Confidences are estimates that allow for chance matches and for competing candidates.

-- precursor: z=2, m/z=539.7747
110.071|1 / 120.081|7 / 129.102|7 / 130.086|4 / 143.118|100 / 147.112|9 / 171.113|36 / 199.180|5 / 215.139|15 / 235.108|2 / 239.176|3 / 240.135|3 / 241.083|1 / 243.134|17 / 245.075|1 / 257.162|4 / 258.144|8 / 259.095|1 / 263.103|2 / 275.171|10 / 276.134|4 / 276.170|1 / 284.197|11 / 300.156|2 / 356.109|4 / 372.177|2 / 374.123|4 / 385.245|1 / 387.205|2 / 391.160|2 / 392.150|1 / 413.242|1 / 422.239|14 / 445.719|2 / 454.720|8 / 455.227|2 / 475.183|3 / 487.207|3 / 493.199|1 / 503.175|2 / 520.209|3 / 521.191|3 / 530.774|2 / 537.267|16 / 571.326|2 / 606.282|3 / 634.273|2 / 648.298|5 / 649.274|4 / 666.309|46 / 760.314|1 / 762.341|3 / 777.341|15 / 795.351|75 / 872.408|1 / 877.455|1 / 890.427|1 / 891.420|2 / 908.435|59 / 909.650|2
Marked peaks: {"143.118": "a2", "795.351": "y6", "908.435": "y7", "666.309": "y5", "171.113": "b2", "243.134": "internal LE", "537.267": "y4", "215.139": "internal LE-CO", "777.341": "y6-H2O", "422.239": "y3", "284.197": "b3", "275.171": "y2", "147.112": "y1", "454.720": "y7^2+", "258.144": "y2-NH3", "129.102": "y1-H2O", "120.081": "immonium F", "648.298": "y5-H2O", "276.134": "internal FQ", "130.086": "y1-NH3", "257.162": "y2-H2O", "521.191": "internal EEDF", "487.207": "internal LEED", "445.719": "y7-H2O^2+", "235.108": "internal DF-CO", "391.160": "internal DFQ", "372.177": "internal LEE", "263.103": "internal DF", "385.245": "a4", "890.427": "y7-H2O", "413.242": "b4", "241.083": "internal EE-H2O", "245.075": "internal ED", "259.095": "internal EE"}
Peptide call: GLLEEDFQK [99%]
Mods: none; Formula: C48H75N11O17; Precursor mass error: +0.6 ppm; Bond coverage: 7 of 8; Source protein: Serine hydroxymethyltransferase (Shmt1, Q6TXG7); Residues whose order the peaks leave open: G1-L2

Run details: Sample: Rattus norvegicus. The sample: strain: BXH6 recombinant inbred; material: liver; genotype: wild type. The protein sample was treated with trypsin for digestion. Acquisition: HCD on Orbitrap Exploris 480.